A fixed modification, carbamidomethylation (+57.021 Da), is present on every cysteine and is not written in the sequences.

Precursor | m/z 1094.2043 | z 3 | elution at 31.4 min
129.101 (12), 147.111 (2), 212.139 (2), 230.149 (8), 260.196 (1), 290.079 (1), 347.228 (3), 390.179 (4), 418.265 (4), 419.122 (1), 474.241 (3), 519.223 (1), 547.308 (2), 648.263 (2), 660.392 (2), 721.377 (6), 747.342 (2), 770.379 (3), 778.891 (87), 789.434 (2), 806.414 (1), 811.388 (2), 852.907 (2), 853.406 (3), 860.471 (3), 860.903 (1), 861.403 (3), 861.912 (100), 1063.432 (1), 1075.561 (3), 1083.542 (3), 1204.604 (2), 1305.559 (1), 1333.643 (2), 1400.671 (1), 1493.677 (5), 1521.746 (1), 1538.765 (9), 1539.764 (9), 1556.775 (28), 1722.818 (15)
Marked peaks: 147.111: y1 +K, 260.196: y2 +L, 347.228: y3 +S, 418.265: y4 +A, 547.308: y5 +E, 660.392: y6 +L, 789.434: y7 +E, 860.471: y8 +A, 1075.561: y10 +SQ, 1204.604: y11 +E, 1333.643: y12 +E, 1493.677: y13 +C, 747.342: y13²⁺, 811.388: y14²⁺ +K, 1722.818: y15 +T, 861.912: y15²⁺, 129.101: y1-H2O, 852.907: y15-H2O²⁺, 853.406: y15-NH3²⁺, 212.139: int(KT-H2O), 230.149: int(KT), 290.079: int(CE), 390.179: int(TKC), 419.122: int(CEE), 519.223: int(TKCE)
Putative peptide: [Carbamyl]-QRNFDKVLAEWKTKCEESQAELEASLK
Match confidence: probable
Chemical formula: C141H226N40O48S | Monoisotopic mass: 3279.6194 Da | Share of listed intensity explained: 53% | Backbone bonds with an ion: 14 of 26 | Protein's organism: Homo sapiens | Observed mass: 3279.591 Da | Residues whose order the peaks leave open: Q1-K12, S18-Q19

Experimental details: Sample species: Homo sapiens. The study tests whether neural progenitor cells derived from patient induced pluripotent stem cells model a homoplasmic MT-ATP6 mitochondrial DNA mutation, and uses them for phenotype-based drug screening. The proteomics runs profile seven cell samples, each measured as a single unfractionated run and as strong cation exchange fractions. Recorded for this sample: method: strong cation exchange fractionation; extract: strong cation exchange peptide fraction; fraction: SCX fraction 4. Digested with trypsin. The technique used to fragment the peptides was HCD.